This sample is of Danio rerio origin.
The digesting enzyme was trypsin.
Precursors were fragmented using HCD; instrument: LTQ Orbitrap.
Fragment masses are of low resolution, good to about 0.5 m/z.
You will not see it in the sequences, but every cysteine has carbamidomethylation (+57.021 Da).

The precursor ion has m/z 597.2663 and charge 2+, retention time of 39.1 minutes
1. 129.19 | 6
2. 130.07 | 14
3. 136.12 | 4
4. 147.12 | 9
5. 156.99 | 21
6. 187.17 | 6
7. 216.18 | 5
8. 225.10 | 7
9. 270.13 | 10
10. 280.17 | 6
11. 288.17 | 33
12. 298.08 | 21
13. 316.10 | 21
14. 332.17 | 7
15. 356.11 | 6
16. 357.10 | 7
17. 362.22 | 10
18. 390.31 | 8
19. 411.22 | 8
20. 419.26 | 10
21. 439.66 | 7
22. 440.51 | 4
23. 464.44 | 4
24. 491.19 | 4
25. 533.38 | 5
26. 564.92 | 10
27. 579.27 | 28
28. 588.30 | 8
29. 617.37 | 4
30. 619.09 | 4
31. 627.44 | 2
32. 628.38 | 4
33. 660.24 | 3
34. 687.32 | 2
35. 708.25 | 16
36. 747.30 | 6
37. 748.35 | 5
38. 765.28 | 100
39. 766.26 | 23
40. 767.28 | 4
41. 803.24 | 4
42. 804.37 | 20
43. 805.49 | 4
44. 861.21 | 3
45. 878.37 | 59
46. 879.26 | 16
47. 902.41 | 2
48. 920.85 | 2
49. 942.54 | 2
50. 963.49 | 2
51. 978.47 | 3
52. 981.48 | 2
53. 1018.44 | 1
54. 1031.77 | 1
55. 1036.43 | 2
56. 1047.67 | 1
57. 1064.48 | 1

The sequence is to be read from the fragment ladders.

The uncharged mass of the precursor at m/z 597.2663 (2+) is 1192.518 Da.

The y-ion series, read from the C-terminus, with a start of 19.018 (water plus a proton):
y1 147.12: +128.10 = K/Q
y3 332.17: +185.05 = a gap that may be A + N, or G + K/Q (this step gives no order)
y4 419.26: +87.09 = S
y5 579.27: +160.01 = C(+57.02)
y6 708.25: +128.98 = E
y7 765.28: +57.03 = G
y8 878.37: +113.09 = L/I
y9 1064.48: +186.11 = W
Gap from the last y ion to MH+: 129.05 = E

These singly charged ions give only part of the sequence: EWLGECS<gap 185.05>(K/Q). Leu and Ile weigh the same, so both are written L.

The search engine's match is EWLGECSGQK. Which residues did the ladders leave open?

The gap of 185.05 is GQ, calculated 185.080.
Peptide mass: 1192.518 Da (calculated).

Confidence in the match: 99%
What each peak is:
y1: 147.12
y3: 332.17
y4: 419.26
y5: 579.27
y6: 708.25
y7: 765.28
y8: 878.37
y8 2+: 439.66
y9: 1064.48
b2: 316.10
y1-NH3: 130.07
b2-H2O: 298.08
b3-H2O: 411.22
a2: 288.17
prec-H2O 2+: 588.30
y7 isotope: 766.26
y8 isotope: 879.26